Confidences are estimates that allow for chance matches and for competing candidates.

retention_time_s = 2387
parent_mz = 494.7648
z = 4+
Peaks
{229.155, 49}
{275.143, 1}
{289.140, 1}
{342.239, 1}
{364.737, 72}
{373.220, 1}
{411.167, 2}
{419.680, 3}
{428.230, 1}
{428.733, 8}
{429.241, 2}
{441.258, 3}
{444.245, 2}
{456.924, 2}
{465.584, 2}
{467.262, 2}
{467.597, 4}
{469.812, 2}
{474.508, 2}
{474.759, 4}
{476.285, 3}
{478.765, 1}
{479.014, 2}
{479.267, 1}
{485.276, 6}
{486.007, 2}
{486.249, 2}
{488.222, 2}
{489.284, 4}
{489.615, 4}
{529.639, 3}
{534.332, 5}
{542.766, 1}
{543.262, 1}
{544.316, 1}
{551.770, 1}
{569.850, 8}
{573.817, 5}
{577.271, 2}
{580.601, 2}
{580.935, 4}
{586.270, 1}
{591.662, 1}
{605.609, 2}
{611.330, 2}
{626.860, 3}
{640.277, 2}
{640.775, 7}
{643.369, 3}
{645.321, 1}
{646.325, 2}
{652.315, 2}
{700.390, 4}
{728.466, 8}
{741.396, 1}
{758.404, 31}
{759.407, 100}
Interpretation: VHNPENM[+15.9949]AEAQLLPRKL
Confidence: very likely
Alternative assignments: none in contention
PTMs: oxidation on M7
Formula: C85H142N26O26S
Calculated mass: 1975.0309 Da
Precursor mass error: -0.4 ppm
Bond coverage: 5 of 16
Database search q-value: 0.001
From protein: Uncharacterized protein (CHLRE_06g307750v5, A8IMR9)
Protein positions: 254-270
Species: Chlamydomonas reinhardtii
Order not fixed by the main ion series: V1-E5, A10-L17
Fragment annotation: y8++ = 469.81; y9++ = 534.33; y10++ = 569.85; y11++ = 643.37; y12++ = 700.39; y12+++ = 467.26; b5 = 577.27; b5++ = 289.14; b7++ = 419.68; b7-NH3++ = 411.17; precursor-CH4SO++++ = 478.77; y12+++ isotope = 467.60; precursor-CH4SO++++ isotope = 479.01; precursor-CH4SO++++ 2nd isotope = 479.27

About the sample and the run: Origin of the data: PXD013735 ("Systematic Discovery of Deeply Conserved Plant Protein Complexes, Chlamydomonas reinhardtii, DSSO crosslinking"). The sample analysed here came from Chlamydomonas reinhardtii. Sample conditions: run type: fraction series; strain: UTEX 90; material: whole-cell native extract; treatment: DSSO crosslinking (0.5 mM, 1 hour); extract: size exclusion chromatography fraction of native extract; fraction: SEC fraction 15. Peptides were generated by digestion with chymotrypsin. Data were collected with CID fragmentation on Orbitrap Fusion Lumos.